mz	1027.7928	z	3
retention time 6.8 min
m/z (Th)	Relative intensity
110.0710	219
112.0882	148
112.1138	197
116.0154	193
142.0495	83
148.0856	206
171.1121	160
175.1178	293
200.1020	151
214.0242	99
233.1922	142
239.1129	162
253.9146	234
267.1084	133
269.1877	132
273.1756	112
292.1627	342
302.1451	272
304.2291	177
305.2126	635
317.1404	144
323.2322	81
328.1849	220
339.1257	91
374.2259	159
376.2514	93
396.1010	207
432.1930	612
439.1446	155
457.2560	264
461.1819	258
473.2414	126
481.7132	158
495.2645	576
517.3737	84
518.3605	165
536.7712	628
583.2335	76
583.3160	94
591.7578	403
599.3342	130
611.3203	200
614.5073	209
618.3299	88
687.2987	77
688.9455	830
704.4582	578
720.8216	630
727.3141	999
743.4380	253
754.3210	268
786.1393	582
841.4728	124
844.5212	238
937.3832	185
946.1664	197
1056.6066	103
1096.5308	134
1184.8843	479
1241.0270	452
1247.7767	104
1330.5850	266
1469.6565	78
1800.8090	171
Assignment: (tmtpro)-C(cam)EC(cam)HAGYVGDGLQC(cam)LEESEPPVDR
Posterior probability: 90%
Runners-up: none
Modified residues: a TMTpro tag on the N-terminus, carbamidomethylation on C1, carbamidomethylation on C3 and carbamidomethylation on C14
Chemical formula: C121[13C]7H198N34[15N]2O46S3
Theoretical neutral mass: 3080.3599 Da
Precursor mass error: -1.1 ppm
Share of listed intensity explained: 32%
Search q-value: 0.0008
From protein: Stabilin-1 (STAB1, Q9NY15)
Position in protein: 2160-2183
Organism: Homo sapiens
Residues the ladder does not order: C1-C3, H4-A5, G6-Y7, G9-D10, G11-Q13, C14-E19, P20-D23
Assignments:
m/z 110.0710: imm H
m/z 112.0882: imm R-17
m/z 175.1178: y1
m/z 292.1627: y5(2+)
m/z 305.2126: cleaved tag
m/z 481.7132: b5(2+)
m/z 583.3160: y5
m/z 591.7578: b7(2+)
m/z 720.8216: y12-18(2+)
m/z 727.3141: b10(2+)
m/z 754.3210: b3
m/z 1241.0270: b19-18(2+)
m/z 1330.5850: y11
m/z 1800.8090: y16

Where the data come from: Derived from Homo sapiens. Experimental condition: run type: fraction series; material: spinal cord tissue; extract: high-pH reversed-phase peptide fraction; fraction: 28. Proteins were subjected to digestion with trypsin. Peptides were fragmented with HCD and the spectra were recorded on Orbitrap Astral.